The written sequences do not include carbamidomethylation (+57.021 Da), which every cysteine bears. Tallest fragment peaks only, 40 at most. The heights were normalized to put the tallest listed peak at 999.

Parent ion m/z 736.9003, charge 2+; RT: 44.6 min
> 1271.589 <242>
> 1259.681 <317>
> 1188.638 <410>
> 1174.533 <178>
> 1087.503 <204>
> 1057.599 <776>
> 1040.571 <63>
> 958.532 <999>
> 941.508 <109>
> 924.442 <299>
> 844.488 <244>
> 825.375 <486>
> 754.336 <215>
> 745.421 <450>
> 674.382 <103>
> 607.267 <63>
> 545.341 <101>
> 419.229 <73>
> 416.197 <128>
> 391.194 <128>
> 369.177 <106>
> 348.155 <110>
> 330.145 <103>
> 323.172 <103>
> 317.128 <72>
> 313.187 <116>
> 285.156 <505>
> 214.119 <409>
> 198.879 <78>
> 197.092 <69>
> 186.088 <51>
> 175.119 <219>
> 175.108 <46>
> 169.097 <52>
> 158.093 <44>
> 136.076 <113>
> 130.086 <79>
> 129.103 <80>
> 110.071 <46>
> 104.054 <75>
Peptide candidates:
* VNAMVNVAEELKR	99%
Theoretical neutral mass: 1471.7817 Da
Cleavages seen: 9 of 12
Protein's organism: Schistosoma mansoni
Neutral mass: 1471.786 Da
Residues the ladder does not order: V1-N2, E10-K12
Labelled peaks: 175.12: y1 | 545.34: y4 | 674.38: y5 | 745.42: y6 | 844.49: y7 | 958.53: y8 | 1057.60: y9 | 1188.64: y10 | 1259.68: y11 | 214.12: b2 | 285.16: b3 | 416.20: b4 | 158.09: y1-17 | 941.51: y8-17 | 1040.57: y9-17 | 197.09: b2-17 | 186.09: NA internal | 313.19: VNV internal | 317.13: NAM internal | 104.05: immonium M
Probable second peptide in the scan: TTPSYVAFTDSER [z=2] - 391.19: y3 | 607.27: y5 | 754.34: y6 | 825.38: y7 | 924.44: y8 | 1087.50: y9 | 1174.53: y10 | 1271.59: y11

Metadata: Taxon: Schistosoma mansoni. Recorded for this sample: material: esophageal fragment; time: adult, 45 days after mouse infection. The protein sample was treated with trypsin for digestion.